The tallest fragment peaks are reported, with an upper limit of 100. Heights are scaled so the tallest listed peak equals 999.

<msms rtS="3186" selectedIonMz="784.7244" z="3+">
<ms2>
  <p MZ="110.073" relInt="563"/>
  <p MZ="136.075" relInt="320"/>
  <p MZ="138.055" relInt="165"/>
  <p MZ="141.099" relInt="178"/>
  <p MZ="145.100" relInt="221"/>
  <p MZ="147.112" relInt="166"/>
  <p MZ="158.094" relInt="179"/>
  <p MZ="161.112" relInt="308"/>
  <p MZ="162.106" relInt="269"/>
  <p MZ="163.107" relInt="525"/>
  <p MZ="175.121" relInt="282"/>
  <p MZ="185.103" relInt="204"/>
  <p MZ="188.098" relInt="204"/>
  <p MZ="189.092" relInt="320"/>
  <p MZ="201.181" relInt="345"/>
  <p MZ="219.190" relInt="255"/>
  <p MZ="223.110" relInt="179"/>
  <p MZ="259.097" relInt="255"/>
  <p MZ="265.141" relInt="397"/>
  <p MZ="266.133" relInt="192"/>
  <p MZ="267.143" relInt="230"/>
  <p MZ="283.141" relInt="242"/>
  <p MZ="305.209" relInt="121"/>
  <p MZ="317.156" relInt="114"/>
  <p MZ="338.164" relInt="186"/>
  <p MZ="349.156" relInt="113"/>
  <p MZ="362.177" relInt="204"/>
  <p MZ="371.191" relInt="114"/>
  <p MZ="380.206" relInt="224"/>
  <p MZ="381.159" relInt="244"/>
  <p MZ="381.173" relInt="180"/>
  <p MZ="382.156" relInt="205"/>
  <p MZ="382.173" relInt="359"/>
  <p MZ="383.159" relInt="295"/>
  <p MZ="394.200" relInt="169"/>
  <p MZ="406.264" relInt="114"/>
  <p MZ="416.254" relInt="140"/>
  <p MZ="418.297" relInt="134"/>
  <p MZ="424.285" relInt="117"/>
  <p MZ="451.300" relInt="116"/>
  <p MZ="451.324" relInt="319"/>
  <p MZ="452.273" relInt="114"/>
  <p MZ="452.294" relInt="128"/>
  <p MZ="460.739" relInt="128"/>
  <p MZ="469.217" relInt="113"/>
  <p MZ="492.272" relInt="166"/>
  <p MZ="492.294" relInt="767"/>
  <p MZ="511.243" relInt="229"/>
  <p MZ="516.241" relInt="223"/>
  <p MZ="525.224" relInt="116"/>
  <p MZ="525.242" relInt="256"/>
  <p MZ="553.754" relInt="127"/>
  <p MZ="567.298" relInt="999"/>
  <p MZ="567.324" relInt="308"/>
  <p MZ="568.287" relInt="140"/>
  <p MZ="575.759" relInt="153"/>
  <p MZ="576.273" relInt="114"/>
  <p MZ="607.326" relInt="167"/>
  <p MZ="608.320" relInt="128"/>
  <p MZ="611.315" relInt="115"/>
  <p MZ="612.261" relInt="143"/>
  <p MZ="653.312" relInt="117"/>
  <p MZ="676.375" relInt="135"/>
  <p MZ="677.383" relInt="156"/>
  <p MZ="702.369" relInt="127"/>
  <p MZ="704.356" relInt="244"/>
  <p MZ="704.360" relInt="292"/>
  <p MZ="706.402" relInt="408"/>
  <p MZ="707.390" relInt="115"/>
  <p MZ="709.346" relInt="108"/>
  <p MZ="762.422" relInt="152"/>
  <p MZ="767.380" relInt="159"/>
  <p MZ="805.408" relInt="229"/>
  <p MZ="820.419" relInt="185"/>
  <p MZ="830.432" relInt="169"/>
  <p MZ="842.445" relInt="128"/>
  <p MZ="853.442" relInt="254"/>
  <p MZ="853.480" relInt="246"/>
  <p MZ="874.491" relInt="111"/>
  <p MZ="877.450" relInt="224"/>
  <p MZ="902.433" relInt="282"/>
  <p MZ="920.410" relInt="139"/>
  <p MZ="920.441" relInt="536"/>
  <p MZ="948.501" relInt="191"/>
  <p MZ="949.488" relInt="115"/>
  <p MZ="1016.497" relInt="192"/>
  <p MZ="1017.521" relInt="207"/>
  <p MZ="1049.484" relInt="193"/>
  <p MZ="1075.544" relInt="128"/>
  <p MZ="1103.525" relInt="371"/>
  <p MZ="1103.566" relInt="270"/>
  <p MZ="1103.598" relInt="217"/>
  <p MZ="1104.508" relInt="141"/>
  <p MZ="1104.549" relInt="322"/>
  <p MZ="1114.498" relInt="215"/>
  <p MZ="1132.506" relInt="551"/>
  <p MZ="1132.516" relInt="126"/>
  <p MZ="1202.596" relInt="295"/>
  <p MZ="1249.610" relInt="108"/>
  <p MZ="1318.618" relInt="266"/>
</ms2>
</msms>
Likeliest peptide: [iTRAQ8plex]-FDHTDETVSYFVDFLGR
Chance of being right: 0.99
Close rivals: none close
PTMs: an iTRAQ 8-plex tag on the N-terminus | Chemical formula: C101[13C]7H154N25[15N]O33 | Precursor error: +5.8 ppm | Bonds covered: 13 of 16 | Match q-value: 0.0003 | Residues the ladder does not order: S9-Y10, F14-G16
Fragment assignments: 175.12: y1 | 492.29: y4 | 607.33: y5 | 706.40: y6 | 853.44: y7 | 1103.57: y9 | 452.27: b1 | 567.30: b2 | 704.36: b3 | 805.41: b4 | 920.44: b5 | 1049.48: b6 | 525.24: b6^2 | 575.76: b7^2 | 1249.61: b8 | 158.09: y1-17 | 394.20: b4-18^2 | 902.43: b5-18 | 516.24: b6-18^2 | 1132.52: b7-18 | 1318.62: b9-18 | 424.29: a1 | 676.38: a3 | 110.07: immonium H | 136.08: immonium Y

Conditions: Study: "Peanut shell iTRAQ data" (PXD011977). Species of origin: Arachis hypogaea. Sample conditions: run type: fraction series; material: shell; extract: high-pH reversed-phase peptide fraction; itraq channels: mixed treatment conditions. The sample was digested using trypsin. The instrument in this experiment was TripleTOF 5600.